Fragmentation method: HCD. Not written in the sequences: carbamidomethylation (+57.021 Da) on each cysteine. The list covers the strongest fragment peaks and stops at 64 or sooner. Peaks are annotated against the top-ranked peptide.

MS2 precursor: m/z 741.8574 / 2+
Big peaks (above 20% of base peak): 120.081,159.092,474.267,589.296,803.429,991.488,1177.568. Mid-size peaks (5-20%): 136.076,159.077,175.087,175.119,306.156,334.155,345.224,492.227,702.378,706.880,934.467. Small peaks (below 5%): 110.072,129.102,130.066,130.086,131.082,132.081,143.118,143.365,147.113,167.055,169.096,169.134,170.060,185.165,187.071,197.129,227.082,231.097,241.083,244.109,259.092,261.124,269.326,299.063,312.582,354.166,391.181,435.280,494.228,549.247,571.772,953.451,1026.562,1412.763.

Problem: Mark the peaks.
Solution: 175.119 -> y1 | 345.224 -> y3 | 474.267 -> y4 | 589.296 -> y5 | 702.378 -> y6 | 803.429 -> y7 | 934.467 -> y8 | 991.488 -> y9 | 1177.568 -> y10 | 159.077 -> b2 | 492.227 -> b4 | 549.247 -> b5 | 131.082 -> a2 | 187.071 -> internal-EG | 244.109 -> internal-WG | 334.155 -> internal-FW | 120.081 -> Imm-F | 159.092 -> Imm-W

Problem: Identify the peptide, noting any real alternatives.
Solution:
1) SAFWGMTLDEGIR (99%)